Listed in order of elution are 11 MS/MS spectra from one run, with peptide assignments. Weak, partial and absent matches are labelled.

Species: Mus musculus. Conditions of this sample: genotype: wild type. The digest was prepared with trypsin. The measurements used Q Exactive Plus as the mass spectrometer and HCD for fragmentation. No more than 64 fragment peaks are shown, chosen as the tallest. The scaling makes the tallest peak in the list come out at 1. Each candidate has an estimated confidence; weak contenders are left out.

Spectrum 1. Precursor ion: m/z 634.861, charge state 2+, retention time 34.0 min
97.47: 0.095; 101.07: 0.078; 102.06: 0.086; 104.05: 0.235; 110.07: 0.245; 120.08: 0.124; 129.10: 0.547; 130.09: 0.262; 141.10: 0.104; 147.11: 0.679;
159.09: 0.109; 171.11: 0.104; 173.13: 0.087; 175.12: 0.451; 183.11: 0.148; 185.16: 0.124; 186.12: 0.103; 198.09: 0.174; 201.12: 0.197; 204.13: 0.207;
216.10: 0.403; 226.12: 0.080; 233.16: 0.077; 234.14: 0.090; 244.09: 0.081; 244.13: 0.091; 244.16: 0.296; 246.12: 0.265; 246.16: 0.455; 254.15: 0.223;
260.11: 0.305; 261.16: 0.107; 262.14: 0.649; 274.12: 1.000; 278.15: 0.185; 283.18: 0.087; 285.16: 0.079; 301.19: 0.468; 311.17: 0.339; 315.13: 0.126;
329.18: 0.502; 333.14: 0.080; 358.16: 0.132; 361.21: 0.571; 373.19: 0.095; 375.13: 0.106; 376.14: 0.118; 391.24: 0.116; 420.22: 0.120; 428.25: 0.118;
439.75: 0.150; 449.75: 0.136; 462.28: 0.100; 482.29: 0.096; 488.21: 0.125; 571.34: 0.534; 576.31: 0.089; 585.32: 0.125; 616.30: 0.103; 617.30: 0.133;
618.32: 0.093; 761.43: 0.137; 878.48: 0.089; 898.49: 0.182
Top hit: VTAVHK(cam)ANIMK
Match confidence: likely, 70%
Competing matches: none
Annotation: 104.05 = imm. M | 110.07 = imm. H | 129.10 = y1-H2O | 130.09 = y1-NH3 | 147.11 = y1 | 173.13 = a2 | 183.11 = b2-H2O | 201.12 = b2 | 244.16 = a3 | 254.15 = b3-H2O | 278.15 = y2 | 391.24 = y3 | 439.75 = b8²⁺ | 449.75 = y7²⁺ | 576.31 = y5 | 585.32 = y10²⁺ | 761.43 = y6 | 878.48 = b8 | 898.49 = y7

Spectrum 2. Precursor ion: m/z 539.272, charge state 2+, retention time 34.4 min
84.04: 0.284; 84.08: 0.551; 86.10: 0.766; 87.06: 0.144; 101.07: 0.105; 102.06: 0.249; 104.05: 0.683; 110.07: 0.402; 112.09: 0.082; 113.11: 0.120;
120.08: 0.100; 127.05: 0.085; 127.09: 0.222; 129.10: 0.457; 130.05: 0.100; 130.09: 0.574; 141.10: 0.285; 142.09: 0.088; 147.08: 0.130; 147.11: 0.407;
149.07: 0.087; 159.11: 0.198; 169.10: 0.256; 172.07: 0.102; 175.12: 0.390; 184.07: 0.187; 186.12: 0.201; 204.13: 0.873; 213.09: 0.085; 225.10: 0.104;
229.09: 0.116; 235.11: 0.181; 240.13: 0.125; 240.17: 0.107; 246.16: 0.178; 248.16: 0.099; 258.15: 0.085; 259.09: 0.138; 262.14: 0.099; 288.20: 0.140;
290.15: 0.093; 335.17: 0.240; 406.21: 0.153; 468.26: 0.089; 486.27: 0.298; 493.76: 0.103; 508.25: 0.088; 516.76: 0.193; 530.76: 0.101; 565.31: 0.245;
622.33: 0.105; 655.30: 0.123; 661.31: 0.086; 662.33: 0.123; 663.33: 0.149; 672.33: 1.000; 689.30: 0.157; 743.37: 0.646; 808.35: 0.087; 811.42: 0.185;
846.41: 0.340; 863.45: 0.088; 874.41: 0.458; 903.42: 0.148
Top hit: RLTDADAM(cam)K
Match confidence: likely, 75%
Competing matches: none
Annotation: 84.08 = imm. K-NH3 | 86.10 = imm. L/I | 104.05 = imm. M | 112.09 = imm. R-NH3 | 129.10 = y1-H2O | 130.09 = y1-NH3 | 147.11 = y1 | 335.17 = y2 | 406.21 = y3 | 468.26 = b4-H2O | 486.27 = b4 | 530.76 = prec-NH3²⁺ | 655.30 = b6-NH3 | 672.33 = b6 | 743.37 = b7 | 808.35 = y7 | 903.42 = y8-H2O

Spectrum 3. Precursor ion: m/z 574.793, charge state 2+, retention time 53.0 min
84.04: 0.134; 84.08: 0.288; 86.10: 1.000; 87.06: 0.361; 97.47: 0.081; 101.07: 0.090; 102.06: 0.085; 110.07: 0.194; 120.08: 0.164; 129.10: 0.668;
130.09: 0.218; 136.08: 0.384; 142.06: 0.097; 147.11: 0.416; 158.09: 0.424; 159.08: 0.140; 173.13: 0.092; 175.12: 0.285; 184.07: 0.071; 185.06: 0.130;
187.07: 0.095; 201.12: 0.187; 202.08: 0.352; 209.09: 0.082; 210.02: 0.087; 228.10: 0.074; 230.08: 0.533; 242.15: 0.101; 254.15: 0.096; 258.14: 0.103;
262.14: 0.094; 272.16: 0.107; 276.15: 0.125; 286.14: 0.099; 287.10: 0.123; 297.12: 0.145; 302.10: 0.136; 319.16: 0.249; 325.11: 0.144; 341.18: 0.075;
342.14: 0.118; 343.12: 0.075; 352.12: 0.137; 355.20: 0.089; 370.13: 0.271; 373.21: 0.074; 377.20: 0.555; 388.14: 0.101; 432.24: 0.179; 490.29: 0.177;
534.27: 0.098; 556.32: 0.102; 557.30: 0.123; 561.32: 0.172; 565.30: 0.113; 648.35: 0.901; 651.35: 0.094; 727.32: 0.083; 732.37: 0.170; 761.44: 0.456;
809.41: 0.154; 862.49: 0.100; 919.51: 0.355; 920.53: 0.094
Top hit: (cam)-GDGTISAITEK
Match confidence: likely, 70%
Competing matches: none
Annotation: 84.04 = imm. E-H2O | 84.08 = imm. K-NH3 | 86.10 = imm. L/I | 87.06 = a1 | 102.06 = imm. E | 129.10 = y1-H2O | 130.09 = y1-NH3 | 147.11 = y1 | 159.08 = internal GT | 173.13 = internal IS-CO | 201.12 = internal IS | 202.08 = a2 | 230.08 = b2 | 258.14 = y2-H2O | 272.16 = y5-H2O²⁺ | 276.15 = y2 | 287.10 = b3 | 370.13 = b4-H2O | 373.21 = internal TISA | 377.20 = y3 | 388.14 = b4 | 490.29 = y4 | 561.32 = y5 | 648.35 = y6 | 761.44 = y7 | 862.49 = y8 | 919.51 = y9

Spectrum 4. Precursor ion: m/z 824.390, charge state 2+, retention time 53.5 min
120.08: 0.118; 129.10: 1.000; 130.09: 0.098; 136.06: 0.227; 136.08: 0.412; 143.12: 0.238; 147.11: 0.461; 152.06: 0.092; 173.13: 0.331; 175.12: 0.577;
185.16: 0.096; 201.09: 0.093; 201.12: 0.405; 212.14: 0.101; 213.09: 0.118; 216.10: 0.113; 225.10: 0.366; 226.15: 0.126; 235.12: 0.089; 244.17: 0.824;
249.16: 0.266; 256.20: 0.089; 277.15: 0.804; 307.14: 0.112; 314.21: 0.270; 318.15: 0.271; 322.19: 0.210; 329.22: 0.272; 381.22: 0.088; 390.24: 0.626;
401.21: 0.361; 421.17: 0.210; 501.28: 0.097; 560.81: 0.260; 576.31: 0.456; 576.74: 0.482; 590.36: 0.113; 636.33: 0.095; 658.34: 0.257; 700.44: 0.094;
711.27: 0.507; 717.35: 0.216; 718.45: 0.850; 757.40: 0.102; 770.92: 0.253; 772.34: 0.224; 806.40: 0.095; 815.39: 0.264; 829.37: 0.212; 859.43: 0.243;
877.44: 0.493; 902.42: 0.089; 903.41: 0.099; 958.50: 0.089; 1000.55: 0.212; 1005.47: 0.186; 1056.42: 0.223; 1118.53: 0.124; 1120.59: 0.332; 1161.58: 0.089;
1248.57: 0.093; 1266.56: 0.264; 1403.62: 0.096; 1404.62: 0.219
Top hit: HSDFC(cam)GPSPAPLHPK picked at isotope +1
Match confidence: very likely, 85%
Competing matches: none
Annotation: 120.08 = imm. F | 129.10 = y1-H2O | 130.09 = y1-NH3 | 147.11 = y1 | 225.10 = b2 | 226.15 = y2-H2O | 244.17 = y2 | 381.22 = y3 | 1000.55 = y10 | 1056.42 = b10 | 1266.56 = b12 | 1403.62 = b13 | 1404.62 = b13 isotope

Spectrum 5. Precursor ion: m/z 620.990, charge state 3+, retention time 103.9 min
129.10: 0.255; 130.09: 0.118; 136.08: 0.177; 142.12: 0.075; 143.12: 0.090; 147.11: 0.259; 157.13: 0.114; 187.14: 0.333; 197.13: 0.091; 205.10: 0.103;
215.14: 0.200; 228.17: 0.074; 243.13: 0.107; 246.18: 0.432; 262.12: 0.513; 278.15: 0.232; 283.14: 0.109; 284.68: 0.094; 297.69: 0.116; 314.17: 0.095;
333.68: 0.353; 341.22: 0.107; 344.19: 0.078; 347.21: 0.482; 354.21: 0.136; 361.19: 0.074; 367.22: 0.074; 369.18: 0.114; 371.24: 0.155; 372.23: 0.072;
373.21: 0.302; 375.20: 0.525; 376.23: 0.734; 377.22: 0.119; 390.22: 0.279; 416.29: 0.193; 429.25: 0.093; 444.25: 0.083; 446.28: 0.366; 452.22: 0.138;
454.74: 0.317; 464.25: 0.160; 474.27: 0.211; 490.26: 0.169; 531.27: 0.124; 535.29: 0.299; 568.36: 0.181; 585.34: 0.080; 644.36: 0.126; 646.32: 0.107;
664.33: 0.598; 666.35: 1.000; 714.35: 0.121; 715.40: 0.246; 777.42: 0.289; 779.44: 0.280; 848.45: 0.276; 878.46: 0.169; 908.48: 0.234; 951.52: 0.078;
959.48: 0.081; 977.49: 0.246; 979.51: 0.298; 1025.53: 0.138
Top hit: TNM(ox)EKLTFYALSAPEK picked at isotope +2
Match confidence: likely, 80%
Competing matches: TN(deam)M(ox)EKLTFYALSAPEK picked at isotope +1 (long shot, 5%)
Annotation (top candidate): 129.10 = y1-H2O | 130.09 = y1-NH3 | 136.08 = imm. Y | 147.11 = y1 | 314.17 = y6-NH3²⁺ | 373.21 = y3 | 444.25 = y4 | 531.27 = y5 | 644.36 = y6 | 715.40 = y7 | 878.46 = y8 | 1025.53 = y9

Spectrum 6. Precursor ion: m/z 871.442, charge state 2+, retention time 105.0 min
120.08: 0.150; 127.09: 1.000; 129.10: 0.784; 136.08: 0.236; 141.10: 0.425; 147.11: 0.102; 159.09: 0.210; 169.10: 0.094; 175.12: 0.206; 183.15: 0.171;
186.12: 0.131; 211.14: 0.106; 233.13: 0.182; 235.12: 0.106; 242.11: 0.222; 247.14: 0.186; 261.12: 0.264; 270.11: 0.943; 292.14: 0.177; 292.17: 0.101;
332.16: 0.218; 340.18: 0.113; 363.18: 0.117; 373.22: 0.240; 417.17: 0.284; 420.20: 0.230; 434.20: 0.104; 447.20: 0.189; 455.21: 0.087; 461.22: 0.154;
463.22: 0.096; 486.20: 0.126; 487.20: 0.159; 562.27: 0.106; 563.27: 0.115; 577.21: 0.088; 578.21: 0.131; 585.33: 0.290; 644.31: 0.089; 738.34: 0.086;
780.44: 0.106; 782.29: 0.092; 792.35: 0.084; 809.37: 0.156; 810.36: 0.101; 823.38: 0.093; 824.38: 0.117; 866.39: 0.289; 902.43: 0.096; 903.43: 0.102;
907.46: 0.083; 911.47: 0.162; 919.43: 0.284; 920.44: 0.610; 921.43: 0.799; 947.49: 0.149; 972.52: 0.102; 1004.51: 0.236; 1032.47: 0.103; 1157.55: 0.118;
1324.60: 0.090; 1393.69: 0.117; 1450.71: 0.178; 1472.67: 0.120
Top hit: KYPYWPH(cam)QPIENL
Match confidence: toss-up, 40%
Competing matches: none
Annotation: 136.08 = imm. Y | 159.09 = imm. W | 292.17 = b2 | 585.33 = y5 | 907.46 = y7 | 1004.51 = y8 | 1157.55 = b8 | 1450.71 = y11

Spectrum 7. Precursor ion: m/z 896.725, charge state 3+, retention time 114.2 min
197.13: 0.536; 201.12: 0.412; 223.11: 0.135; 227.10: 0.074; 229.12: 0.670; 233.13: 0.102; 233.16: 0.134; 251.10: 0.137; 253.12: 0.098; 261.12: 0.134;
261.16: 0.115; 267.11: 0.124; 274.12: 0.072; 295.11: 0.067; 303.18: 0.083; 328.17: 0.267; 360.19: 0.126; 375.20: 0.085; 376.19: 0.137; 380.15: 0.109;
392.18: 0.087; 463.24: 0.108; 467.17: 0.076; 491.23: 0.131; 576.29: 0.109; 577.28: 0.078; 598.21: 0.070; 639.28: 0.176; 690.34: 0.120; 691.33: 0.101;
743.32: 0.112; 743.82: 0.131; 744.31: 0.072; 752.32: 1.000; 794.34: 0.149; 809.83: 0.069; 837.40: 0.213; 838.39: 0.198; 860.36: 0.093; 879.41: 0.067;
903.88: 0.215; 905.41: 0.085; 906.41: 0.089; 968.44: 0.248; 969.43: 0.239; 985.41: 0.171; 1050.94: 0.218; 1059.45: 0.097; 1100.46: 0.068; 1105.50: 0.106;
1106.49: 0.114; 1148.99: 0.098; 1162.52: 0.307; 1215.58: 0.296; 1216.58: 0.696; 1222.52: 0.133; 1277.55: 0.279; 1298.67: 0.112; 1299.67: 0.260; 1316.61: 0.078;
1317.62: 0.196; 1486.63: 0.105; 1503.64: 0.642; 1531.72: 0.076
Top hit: VEYPVMYSTDPEN(deam)GHMFNC(cam)IQR
Match confidence: near certain, 99%
Competing matches: none
Annotation: 197.13 = internal PV | 201.12 = a2 | 223.11 = internal YS-CO | 227.10 = internal PE | 229.12 = b2 | 233.13 = internal YP-CO | 251.10 = internal YS | 261.12 = internal YP | 267.11 = internal MY-CO | 274.12 = internal C(cam)I | 295.11 = internal MY | 303.18 = y2 | 328.17 = internal PVM | 360.19 = internal YPV | 392.18 = b3 | 467.17 = internal YSTD | 491.23 = internal YPVM | 576.29 = y4 | 639.28 = y10²⁺ | 690.34 = y5 | 743.32 = y12-H2O²⁺ | 743.82 = y12-NH3²⁺ | 752.32 = y12²⁺ | 809.83 = y13²⁺ | 837.40 = y6 | 860.36 = y14²⁺ | 903.88 = y15²⁺ | 968.44 = y7 | 969.43 = b8 | 985.41 = y16²⁺ | 1050.94 = y17²⁺ | 1100.46 = y18²⁺ | 1105.50 = y8 | 1148.99 = y19²⁺ | 1162.52 = y9 | 1277.55 = y10 | 1486.63 = y12-NH3 | 1503.64 = y12

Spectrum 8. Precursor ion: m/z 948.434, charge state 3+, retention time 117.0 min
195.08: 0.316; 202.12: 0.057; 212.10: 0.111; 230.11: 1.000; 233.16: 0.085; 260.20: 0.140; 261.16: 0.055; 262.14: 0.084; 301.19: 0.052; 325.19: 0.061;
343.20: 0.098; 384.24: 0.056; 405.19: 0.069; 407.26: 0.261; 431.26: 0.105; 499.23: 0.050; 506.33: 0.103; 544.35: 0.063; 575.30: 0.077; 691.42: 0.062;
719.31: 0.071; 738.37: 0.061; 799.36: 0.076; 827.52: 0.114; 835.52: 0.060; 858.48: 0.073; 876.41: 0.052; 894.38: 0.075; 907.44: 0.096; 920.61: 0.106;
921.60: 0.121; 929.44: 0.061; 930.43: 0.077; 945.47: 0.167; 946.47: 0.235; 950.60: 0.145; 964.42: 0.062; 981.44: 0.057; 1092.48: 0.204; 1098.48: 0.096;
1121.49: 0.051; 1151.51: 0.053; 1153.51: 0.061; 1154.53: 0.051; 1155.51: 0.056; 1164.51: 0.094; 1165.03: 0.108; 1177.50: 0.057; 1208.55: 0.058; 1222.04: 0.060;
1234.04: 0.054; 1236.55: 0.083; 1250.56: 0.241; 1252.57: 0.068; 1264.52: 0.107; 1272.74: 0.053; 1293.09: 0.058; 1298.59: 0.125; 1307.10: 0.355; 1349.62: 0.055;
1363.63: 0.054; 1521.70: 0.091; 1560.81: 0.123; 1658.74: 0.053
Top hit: QSAFFSSQSQEYTVVFWDGKEESR picked at isotope +1
Match confidence: toss-up, 40%
Competing matches: QSAFFSSQSQ(deam)EYTVVFWDGKEESR (long shot, 5%); QSAFFSSQ(deam)SQEYTVVFWDGKEESR (long shot, 5%)
Annotation (top candidate): 1098.48 = b10 | 1153.51 = y9 | 1252.57 = y10

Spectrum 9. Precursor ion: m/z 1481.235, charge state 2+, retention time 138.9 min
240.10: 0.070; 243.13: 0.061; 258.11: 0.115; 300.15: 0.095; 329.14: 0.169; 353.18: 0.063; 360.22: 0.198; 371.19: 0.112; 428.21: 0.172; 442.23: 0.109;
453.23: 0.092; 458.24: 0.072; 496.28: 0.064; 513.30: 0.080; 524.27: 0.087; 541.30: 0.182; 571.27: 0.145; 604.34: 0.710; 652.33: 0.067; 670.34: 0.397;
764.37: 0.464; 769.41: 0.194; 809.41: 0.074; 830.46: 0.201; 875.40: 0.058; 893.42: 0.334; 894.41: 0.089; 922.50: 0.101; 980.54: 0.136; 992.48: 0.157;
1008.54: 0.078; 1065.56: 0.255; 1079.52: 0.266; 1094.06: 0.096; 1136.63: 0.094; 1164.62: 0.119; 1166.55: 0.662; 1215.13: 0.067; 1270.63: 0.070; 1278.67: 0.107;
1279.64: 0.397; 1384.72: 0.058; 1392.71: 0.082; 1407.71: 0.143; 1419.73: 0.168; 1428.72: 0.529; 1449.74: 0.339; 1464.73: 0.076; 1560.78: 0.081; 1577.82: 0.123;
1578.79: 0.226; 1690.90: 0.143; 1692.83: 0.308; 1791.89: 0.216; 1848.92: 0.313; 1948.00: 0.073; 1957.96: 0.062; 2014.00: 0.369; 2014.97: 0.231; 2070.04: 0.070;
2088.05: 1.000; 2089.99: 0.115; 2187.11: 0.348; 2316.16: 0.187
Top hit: none found

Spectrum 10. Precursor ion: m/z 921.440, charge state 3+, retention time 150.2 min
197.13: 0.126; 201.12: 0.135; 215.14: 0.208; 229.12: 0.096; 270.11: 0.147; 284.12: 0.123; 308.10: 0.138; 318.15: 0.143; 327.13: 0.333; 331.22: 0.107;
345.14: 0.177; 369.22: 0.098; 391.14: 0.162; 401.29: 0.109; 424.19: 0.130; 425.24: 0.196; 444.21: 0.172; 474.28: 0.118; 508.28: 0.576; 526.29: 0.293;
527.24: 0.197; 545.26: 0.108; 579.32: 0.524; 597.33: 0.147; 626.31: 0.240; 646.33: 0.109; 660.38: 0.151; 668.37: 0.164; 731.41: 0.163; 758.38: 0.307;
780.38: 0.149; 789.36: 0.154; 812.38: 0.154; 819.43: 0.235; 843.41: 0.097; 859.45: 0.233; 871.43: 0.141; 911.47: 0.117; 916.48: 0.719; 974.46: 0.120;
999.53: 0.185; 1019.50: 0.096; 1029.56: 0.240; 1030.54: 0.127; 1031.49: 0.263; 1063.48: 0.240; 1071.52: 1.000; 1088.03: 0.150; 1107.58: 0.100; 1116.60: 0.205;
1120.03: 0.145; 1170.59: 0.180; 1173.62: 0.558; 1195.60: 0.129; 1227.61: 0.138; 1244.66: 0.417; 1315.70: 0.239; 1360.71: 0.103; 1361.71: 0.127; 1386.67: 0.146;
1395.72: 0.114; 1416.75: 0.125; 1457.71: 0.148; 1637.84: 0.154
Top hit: no peptide assigned

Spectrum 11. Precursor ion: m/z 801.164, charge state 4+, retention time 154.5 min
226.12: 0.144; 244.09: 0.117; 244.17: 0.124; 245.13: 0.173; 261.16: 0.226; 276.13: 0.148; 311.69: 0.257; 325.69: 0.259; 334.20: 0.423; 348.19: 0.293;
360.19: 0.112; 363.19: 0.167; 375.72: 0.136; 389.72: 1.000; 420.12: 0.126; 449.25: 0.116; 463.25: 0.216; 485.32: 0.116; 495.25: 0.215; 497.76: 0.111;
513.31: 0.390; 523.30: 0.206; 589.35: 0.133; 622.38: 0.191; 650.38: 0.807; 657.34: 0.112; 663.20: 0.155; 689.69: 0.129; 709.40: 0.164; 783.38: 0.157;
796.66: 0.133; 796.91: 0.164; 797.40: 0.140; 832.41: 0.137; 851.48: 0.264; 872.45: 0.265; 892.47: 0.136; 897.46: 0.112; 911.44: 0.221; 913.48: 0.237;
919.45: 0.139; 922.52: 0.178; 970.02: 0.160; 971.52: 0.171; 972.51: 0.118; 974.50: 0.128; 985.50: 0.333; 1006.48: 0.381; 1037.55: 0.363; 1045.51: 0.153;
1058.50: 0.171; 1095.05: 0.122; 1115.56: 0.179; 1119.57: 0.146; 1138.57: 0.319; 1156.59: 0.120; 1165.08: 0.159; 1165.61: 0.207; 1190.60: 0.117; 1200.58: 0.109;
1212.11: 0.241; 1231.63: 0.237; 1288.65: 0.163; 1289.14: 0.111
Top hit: SRGVLHQFSGTETNRIWPYVYTLFSNK picked at isotope +1
Match confidence: near certain, 99%
Competing matches: none
Annotation: 261.16 = y2 | 276.13 = internal QF | 325.69 = b6²⁺ | 348.19 = y3 | 360.19 = internal PYV | 389.72 = b7²⁺ | 463.25 = b8²⁺ | 485.32 = a5 | 495.25 = y4 | 497.76 = b9-H2O²⁺ | 513.31 = b5 | 622.38 = a6 | 650.38 = b6 | 657.34 = b17³⁺ | 689.69 = b18³⁺ | 709.40 = y6 | 796.66 = prec-NH3⁴⁺ | 796.91 = prec-NH3⁴⁺ isotope | 872.45 = y7 | 892.47 = b16²⁺ | 971.52 = y8 | 985.50 = b17²⁺ | 1095.05 = y18²⁺ | 1115.56 = b19²⁺ | 1138.57 = y19²⁺ | 1156.59 = b20-NH3²⁺ | 1212.11 = y20²⁺ | 1231.63 = y10